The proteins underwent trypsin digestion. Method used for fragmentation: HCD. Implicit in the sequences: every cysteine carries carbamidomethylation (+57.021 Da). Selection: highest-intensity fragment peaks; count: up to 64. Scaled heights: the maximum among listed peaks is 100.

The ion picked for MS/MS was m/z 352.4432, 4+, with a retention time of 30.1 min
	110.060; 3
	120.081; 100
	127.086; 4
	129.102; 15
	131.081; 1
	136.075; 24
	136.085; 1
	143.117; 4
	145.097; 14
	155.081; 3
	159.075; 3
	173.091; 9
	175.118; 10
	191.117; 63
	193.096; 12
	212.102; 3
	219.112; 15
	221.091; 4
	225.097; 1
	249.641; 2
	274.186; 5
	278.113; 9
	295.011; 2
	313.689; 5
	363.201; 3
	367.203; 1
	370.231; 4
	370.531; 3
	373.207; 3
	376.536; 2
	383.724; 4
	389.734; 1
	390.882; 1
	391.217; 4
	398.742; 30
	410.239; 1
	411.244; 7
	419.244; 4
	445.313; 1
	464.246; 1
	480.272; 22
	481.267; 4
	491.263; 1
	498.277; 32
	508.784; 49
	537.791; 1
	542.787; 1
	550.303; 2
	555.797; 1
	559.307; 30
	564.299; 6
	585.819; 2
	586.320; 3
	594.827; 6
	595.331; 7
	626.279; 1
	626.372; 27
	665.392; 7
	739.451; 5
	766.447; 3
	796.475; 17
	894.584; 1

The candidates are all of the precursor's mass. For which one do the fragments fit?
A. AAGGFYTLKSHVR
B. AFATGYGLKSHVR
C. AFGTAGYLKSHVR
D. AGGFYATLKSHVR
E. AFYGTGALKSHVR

B: AFATGYGLKSHVR.

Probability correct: 99%
Assigned peaks: 120.081 = imm(F), 131.081 = int(TG-CO), 136.075 = imm(Y), 145.097 = int(AT-CO), 155.081 = int(AT-H2O), 159.075 = int(TG), 173.091 = int(AT), 175.118 = y1, 191.117 = a2, 193.096 = int(GY-CO), 219.112 = b2, 221.091 = int(GY), 225.097 = int(SH), 249.641 = y4²⁺, 274.186 = y2, 278.113 = int(GYG), 313.689 = y5²⁺, 370.231 = y6²⁺, 373.207 = y10³⁺, 389.734 = y7-H2O²⁺, 398.742 = y7²⁺, 411.244 = y3, 480.272 = y8²⁺, 498.277 = y4, 508.784 = y9²⁺, 550.303 = y10-H2O²⁺, 559.307 = y10²⁺, 585.819 = y11-H2O²⁺, 594.827 = y11²⁺, 595.331 = y11²⁺ iso1, 626.372 = y5, 739.451 = y6, 796.475 = y7